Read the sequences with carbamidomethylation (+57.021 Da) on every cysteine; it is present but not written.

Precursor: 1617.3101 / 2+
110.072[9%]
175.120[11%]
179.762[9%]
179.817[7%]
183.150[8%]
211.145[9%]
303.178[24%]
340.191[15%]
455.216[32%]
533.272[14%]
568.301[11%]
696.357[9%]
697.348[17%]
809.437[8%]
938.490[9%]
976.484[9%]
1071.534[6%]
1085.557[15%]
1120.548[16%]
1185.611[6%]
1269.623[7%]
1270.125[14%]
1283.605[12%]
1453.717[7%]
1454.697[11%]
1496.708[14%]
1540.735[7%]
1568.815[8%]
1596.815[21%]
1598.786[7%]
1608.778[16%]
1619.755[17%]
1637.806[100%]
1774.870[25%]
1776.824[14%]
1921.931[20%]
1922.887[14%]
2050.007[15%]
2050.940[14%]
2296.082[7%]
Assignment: AGLPLEDLEFVQFHPSGIYGSGCLITEGAR
Confidence: 99%
Modifications: only the fixed ones
Chemical formula: C145H221N37O45S
Calculated monoisotopic mass: 3232.5863 Da
Precursor error: +6.0 ppm
Share of listed intensity explained: 80%
Bonds covered: 17 of 29
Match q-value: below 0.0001
Source protein: Succinate dehydrogenase [ubiquinone] flavoprotein subunit, mitochondrial (SDH12, Q5A1E8)
Assignments: {"Imm-H": 110.072, "y1": 175.120, "int. LP-CO": 183.150, "int. LP": 211.145, "y3": 303.178, "int. PLED": 455.216, "y5": 533.272, "int. PLEDL": 568.301, "b7": 696.357, "int. PLEDLE": 697.348, "b8": 809.437, "b9": 938.490, "y9": 976.484, "b10": 1085.557, "y11": 1120.548, "y23^2+": 1269.623, "y23^2+ M+1": 1270.125, "y12": 1283.605, "y14": 1453.717, "y27^2+": 1496.708, "y15": 1540.735, "a14": 1568.815, "b14": 1596.815, "p-NH3^2+": 1608.778, "y16": 1637.806, "y17": 1774.870, "y18": 1921.931, "y19": 2050.007, "y21": 2296.082}

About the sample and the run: Species sampled: Candida albicans. Sample details: material: isolated mitochondria; extract: FASP trypsin digest. Protease: trypsin. Instrument used: LTQ Orbitrap Elite. Fragmentation used: HCD.